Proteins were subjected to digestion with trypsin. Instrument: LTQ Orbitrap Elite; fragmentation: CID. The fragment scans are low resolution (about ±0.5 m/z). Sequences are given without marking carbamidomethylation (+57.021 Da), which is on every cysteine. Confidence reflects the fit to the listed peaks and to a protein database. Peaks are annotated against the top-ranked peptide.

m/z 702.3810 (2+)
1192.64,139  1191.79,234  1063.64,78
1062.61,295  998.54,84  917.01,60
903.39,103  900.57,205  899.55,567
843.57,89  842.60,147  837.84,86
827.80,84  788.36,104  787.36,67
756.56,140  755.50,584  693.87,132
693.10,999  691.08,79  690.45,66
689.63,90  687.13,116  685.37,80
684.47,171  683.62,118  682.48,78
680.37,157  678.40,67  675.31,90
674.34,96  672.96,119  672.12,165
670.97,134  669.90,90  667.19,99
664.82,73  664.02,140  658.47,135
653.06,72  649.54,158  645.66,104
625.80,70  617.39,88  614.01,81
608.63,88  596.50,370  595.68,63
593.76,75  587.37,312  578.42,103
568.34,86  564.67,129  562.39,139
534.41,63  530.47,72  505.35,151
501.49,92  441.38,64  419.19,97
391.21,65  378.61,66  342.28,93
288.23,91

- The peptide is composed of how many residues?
  12 residues in total.

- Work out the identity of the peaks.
    288.23 y2
  342.28 b3
  441.38 y8-H2O++
  505.35 b4
  530.47 y4
  534.41 a5
  562.39 b5
  587.37 y10-H2O++
  596.50 y10++
  658.47 y5
  693.10 precursor-H2O++
  755.50 y6
  756.56 y6 M+1
  842.60 y7
  843.57 y7 M+1
  899.55 y8
  900.57 y8 M+1
  1062.61 y9
  1063.64 y9 M+1
  1191.79 y10
  1192.64 y10 M+1

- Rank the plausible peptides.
  IVEYGSPQELLR
Conf.: confident

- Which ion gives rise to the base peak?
  Ion precursor-H2O++ is the peak at m/z 693.10: the whole peptide after loss of water.

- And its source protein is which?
  Multidrug resistance-associated protein 1 (ABCC2, A0A8C0T222), residues 1511 to 1522; number of other genes with the same peptide: 1.

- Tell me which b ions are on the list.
  b3, b4 and b5.

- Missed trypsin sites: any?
  No, none.